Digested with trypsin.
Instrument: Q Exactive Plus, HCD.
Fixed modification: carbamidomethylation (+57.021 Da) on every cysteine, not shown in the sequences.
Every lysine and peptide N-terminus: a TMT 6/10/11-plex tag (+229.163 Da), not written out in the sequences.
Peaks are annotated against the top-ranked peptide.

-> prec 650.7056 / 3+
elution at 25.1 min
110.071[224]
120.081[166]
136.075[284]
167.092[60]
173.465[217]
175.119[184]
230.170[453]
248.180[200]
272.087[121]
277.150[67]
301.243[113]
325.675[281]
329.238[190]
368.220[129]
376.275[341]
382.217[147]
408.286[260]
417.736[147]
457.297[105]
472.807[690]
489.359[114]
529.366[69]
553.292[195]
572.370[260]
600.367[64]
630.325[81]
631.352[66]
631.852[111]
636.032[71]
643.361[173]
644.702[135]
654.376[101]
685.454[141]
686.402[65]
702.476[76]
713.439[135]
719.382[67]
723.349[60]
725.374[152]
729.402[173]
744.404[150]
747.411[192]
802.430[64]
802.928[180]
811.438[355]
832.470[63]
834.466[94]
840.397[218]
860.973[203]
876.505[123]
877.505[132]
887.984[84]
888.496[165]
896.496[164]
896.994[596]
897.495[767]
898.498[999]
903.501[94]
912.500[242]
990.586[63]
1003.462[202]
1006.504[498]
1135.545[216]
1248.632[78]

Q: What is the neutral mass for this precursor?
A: Neutral mass: 1949.095 Da; formula: (m/z − 1.00728) × 3.

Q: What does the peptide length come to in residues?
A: Residue count: 13.

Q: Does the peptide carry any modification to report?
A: No modification to report.

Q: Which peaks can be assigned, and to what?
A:
- y(1) +R, 175.119
- y(4) +IGK, 702.476
- y(5)++ +L, 408.286
- y(6)++ +E, 472.807
- y(9)++ +TFD, 654.376
- y(11)++ +GE, 747.411
- y(12)++ +Q, 811.438
- b(1) +V, 329.238
- b(2) +Q, 457.297
- b(4) +GE, 643.361
- b(5) +T, 744.404
- b(7) +FD, 1006.504
- b(8) +E, 1135.545
- b(9) +L, 1248.632
- b(12)++ +IGK, 888.496
- y(3)-NH3, 572.370
- y(4)-NH3, 685.454
- y(12)-H2O++, 802.430
- y(12)-NH3++, 802.928
- a(1), 301.243
- prec-H2O+++, 644.702
- imm. F, 120.081
- intact tag, 230.170

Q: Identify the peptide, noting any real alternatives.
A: VQGETFDELIGKR (very strong, 99%)

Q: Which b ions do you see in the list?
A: b1, b2, b4, b5, b7, b8, b9 and b12.

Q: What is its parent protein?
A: Xylulose kinase (CTHT_0022560, G0S4E8, Chaetomium thermophilum), residues 518 to 530.

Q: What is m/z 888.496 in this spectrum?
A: m/z 888.496: b(12)++, the first 12 residues (VQGETFDELIGK), charge 2+.

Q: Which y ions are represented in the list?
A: y1, y4, y5, y6, y9, y11 and y12.